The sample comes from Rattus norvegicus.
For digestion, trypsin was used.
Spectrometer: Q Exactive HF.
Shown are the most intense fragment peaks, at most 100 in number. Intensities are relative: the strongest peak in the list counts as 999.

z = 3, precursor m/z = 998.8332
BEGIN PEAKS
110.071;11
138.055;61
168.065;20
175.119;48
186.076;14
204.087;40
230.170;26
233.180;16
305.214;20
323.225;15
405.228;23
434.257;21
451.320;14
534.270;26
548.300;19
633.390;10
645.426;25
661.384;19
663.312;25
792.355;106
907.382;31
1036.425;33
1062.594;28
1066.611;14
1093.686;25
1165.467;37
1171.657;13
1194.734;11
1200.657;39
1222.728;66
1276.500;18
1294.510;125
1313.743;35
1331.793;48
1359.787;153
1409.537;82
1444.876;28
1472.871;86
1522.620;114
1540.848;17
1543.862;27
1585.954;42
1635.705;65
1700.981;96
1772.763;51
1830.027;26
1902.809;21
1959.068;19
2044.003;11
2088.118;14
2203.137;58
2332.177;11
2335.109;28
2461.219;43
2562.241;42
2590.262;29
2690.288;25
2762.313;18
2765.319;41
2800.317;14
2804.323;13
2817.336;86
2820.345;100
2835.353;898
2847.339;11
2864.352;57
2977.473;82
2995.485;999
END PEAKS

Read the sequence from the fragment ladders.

Precursor neutral mass is 2993.478 Da (m/z 998.8332, charge state 3+).

y ions read from the C-terminal end; the starting point is water plus a proton (19.018):
y1 175.119: +156.101 = R
y3 405.228: +230.109 = a gap that may be E + T, or M + V (this step gives no order)
y4 534.270: +129.042 = E
y5 663.312: +129.042 = E
y6 792.355: +129.043 = E
y7 907.382: +115.027 = D
y8 1036.425: +129.043 = E
y9 1165.467: +129.042 = E
y10 1294.510: +129.043 = E
y11 1409.537: +115.027 = D
y12 1522.620: +113.083 = L/I
y13 1635.705: +113.085 = L/I
y14 1772.763: +137.058 = H
Intact peptide (MH+) less the final y ion: 1221.72 = a gap of unknown composition

b series, N-terminal residue first, counted from a proton (1.007):
b1 434.257: +433.250 = E with the terminal +304.21
b2 548.300: +114.043 = N
b3 661.384: +113.084 = L/I
b4 1093.686: +432.302 = K(+304.21)
b5 1222.728: +129.042 = E
b6 1359.787: +137.059 = H
b7 1472.871: +113.084 = L/I
b8 1585.954: +113.083 = L/I
b9 1700.981: +115.027 = D
b10 1830.027: +129.046 = E
b11 1959.068: +129.041 = E
b12 2088.118: +129.050 = E
b13 2203.137: +115.019 = D
b14 2332.177: +129.040 = E
b15 2461.219: +129.042 = E
b16 2590.262: +129.043 = E
End of the b ladder to MH+ - H2O: 386.21 = a gap of unknown composition

Partial sequence: (tmtpro)-ENLK(tmtpro)EHLLDEEEDEEE<gap 230.109>R. L is written for L/I.

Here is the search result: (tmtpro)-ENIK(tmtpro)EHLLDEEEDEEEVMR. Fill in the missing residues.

Gap 230.109 -> VM (230.109)
Its calculated mass is 2993.478 Da, and the precursor gives 2993.478.

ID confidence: almost certain
Fragment annotation: 175.119 is y1; 405.228 is y3; 534.270 is y4; 663.312 is y5; 792.355 is y6; 907.382 is y7; 1036.425 is y8; 1165.467 is y9; 1294.510 is y10; 1409.537 is y11; 1522.620 is y12; 1635.705 is y13; 1772.763 is y14; 434.257 is b1; 548.300 is b2; 661.384 is b3; 1093.686 is b4; 1222.728 is b5; 1359.787 is b6; 1472.871 is b7; 1585.954 is b8; 1700.981 is b9; 1830.027 is b10; 1959.068 is b11; 2088.118 is b12; 2203.137 is b13; 2332.177 is b14; 2461.219 is b15; 2590.262 is b16; 1276.500 is y10-18; 633.390 is a3; 1194.734 is a5; 1331.793 is a6; 1444.876 is a7; 110.071 is H immonium; 305.214 is intact tag